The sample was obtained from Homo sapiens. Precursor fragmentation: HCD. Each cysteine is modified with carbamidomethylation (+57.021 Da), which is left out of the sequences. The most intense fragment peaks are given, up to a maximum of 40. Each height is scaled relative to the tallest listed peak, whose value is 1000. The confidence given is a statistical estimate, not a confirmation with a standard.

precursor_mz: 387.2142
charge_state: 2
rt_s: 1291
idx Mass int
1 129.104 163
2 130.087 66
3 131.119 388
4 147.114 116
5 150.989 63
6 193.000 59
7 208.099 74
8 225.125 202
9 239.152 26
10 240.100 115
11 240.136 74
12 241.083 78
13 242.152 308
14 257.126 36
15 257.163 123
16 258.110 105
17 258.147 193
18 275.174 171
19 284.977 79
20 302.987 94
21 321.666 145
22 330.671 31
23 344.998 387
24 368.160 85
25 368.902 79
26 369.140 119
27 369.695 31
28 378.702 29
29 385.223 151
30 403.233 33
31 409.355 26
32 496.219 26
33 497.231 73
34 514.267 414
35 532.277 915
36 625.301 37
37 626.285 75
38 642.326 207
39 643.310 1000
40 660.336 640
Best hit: LQEQQK, near certain
Elemental formula: C32H56N10O12
Error: +7.7 ppm
Intensity explained: 73%
Bonds covered: 5 of 5
Residues the ladder does not order: none
Assignments: 129.104 y1-H2O, 130.087 y1-NH3, 147.114 y1, 225.125 b2-NH3, 240.100 internal QE-H2O, 242.152 b2, 257.126 internal QQ, 257.163 y2-H2O, 258.110 internal QE, 258.147 y2-NH3, 275.174 y2, 321.666 y5-H2O++, 330.671 y5++, 378.702 prec-NH3++, 385.223 y3-H2O, 403.233 y3, 514.267 y4-H2O, 532.277 y4, 642.326 y5-H2O, 643.310 y5-NH3, 660.336 y5